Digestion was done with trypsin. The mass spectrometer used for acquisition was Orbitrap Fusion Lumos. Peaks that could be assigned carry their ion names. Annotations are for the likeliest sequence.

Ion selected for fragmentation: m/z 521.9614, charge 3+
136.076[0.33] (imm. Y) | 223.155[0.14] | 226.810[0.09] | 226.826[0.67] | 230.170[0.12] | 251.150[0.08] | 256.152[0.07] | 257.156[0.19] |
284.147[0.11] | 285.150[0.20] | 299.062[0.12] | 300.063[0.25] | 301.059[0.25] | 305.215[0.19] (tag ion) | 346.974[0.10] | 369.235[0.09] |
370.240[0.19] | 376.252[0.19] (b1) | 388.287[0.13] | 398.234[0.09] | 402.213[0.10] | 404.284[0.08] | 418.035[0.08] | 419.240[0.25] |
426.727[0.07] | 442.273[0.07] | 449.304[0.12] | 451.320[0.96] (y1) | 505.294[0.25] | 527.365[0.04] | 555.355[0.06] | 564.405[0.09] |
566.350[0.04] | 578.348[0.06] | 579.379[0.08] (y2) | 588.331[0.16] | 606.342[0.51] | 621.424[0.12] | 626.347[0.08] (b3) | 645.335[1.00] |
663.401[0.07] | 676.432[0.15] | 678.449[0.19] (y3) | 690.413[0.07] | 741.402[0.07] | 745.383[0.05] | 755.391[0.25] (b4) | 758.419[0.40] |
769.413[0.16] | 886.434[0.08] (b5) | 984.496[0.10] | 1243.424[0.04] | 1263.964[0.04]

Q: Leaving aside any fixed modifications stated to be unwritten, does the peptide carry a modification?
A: Yes, record a TMTpro tag on the N-terminus and a TMTpro tag on K8.

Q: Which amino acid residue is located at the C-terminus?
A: Lysine, K.

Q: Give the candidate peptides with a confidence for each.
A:
1. [+304.2071]-ASYEMVQK[+304.2071], probability 0.99